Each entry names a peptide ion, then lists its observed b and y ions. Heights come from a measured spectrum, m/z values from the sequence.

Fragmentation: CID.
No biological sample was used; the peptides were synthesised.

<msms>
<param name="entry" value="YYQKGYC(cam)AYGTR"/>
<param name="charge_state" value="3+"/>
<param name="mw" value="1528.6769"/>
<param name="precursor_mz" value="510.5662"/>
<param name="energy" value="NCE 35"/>
<mz>248.63 276.17 292.15 327.13 333.19 364.16 402.19 445.69 455.19 474.21 482.21 496.25 538.25 567.29 583.29 599.26 602.28 627.77 640.31 678.29 683.81 727.32 803.37 963.40 1034.44</mz>
<intensity>4 1 1 17 20 8 4 4 3 7 14 32 17 19 2 9 100 2 3 2 30 6 4 2 4</intensity>
<assignment>"y4(2+)" "y2" "b4(2+)" "b2" "y3" "y6(2+)" "b6(2+)" "y7(2+)" "b3" "y8(2+)" "b7(2+)" "y4" "y9(2+)" "y5" "b4" "b9(2+)" "y10(2+)" "b10(2+)" "b5" "b11(2+)" "y11(2+)" "y6" "b6" "b7" "b8"</assignment>
</msms>

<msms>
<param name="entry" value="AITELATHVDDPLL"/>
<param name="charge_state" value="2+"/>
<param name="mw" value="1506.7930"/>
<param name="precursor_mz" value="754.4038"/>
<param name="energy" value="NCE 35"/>
<mz>245.19 342.24 455.24 457.27 526.27 528.30 572.29 583.79 599.34 632.31 662.34 671.36 688.86 700.39 718.89 808.42 837.45 909.47 936.51 980.50 1051.54 1093.59 1166.57 1263.62 1376.71</mz>
<intensity>2 36 1 11 1 3 3 5 2 82 5 5 62 4 4 5 5 4 8 5 22 2 100 8 2</intensity>
<assignment>"y2" "y3" "y8(2+)" "y4" "b10(2+)" "b5" "y5" "b11(2+)" "b6" "b12(2+)" "y12(2+)" "y6" "b13(2+)" "b7" "y13(2+)" "y7" "b8" "y8" "b9" "y9" "b10" "y10" "b11" "b12" "b13"</assignment>
</msms>

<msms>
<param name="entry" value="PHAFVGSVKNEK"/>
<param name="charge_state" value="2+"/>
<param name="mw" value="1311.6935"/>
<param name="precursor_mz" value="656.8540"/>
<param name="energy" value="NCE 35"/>
<mz>235.12 276.16 306.16 390.20 453.22 518.29 519.28 539.80 552.29 583.80 608.33 609.31 617.36 696.35 704.39 761.42 795.41 860.48 923.51 1007.55 1037.55 1078.59 1166.60</mz>
<intensity>58 2 13 13 17 12 4 12 40 37 71 13 12 6 8 65 17 40 17 54 8 100 12</intensity>
<assignment>"b2" "y2" "b3" "y3" "b4" "y4" "b10(2+)" "y10(2+)" "b5" "b11(2+)" "y11(2+)" "b6" "y5" "b7" "y6" "y7" "b8" "y8" "b9" "y9" "b10" "y10" "b11"</assignment>
</msms>

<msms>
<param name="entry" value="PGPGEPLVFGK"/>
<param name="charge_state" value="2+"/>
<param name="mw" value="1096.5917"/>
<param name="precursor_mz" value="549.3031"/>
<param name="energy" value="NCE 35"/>
<mz>204.13 309.16 351.20 438.20 450.27 472.27 500.78 535.25 648.34 660.41 747.40 789.45 846.47 894.47 943.52 951.49 1000.55</mz>
<intensity>4 3 18 21 6 100 21 2 3 47 15 4 8 7 19 3 13</intensity>
<assignment>"y2" "b4" "y3" "b5" "y4" "y9(2+)" "y10(2+)" "b6" "b7" "y6" "b8" "y7" "y8" "b9" "y9" "b10" "y10"</assignment>
</msms>